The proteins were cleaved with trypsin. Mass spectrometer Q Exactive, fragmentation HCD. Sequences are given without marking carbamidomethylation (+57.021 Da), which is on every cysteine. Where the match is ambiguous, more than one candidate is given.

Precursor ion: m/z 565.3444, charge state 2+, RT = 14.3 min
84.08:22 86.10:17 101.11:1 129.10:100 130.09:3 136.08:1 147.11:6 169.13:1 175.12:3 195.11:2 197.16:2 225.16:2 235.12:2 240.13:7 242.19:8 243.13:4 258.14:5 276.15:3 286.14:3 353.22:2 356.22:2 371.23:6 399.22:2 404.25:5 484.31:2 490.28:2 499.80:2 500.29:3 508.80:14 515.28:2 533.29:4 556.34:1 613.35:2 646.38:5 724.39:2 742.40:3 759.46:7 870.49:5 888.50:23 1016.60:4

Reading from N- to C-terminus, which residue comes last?
Residue: lysine (K).

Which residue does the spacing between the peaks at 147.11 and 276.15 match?
Here the gap is 129.04, a match for glutamate (E) with its residue mass of 129.04.

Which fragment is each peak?
* 147.11 = y1 +K
* 276.15 = y2 +E
* 404.25 = y3 +K
* 533.29 = y4 +E
* 646.38 = y5 +L
* 759.46 = y6 +L
* 888.50 = y7 +E
* 1016.60 = y8 +K
* 508.80 = y8^2
* 242.19 = b2 +IK
* 371.23 = b3 +E
* 484.31 = b4 +L
* 129.10 = y1-H2O
* 130.09 = y1-NH3
* 258.14 = y2-H2O
* 515.28 = y4-H2O
* 870.49 = y7-H2O
* 499.80 = y8-H2O^2
* 225.16 = b2-NH3
* 353.22 = b3-H2O
* 556.34 = precursor-H2O^2
* 243.13 = EL internal
* 356.22 = ELL internal
* 84.08 = K-NH3 immonium
* 86.10 = L/I immonium
* 101.11 = K immonium

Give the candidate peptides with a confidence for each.
IKELLEKEK (very high, 99%)

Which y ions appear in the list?
y1, y2, y3, y4, y5, y6, y7 and y8.

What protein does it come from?
Tyrosine--tRNA ligase (tyrS, A3DDC9, Acetivibrio thermocellus), residues 23 to 31.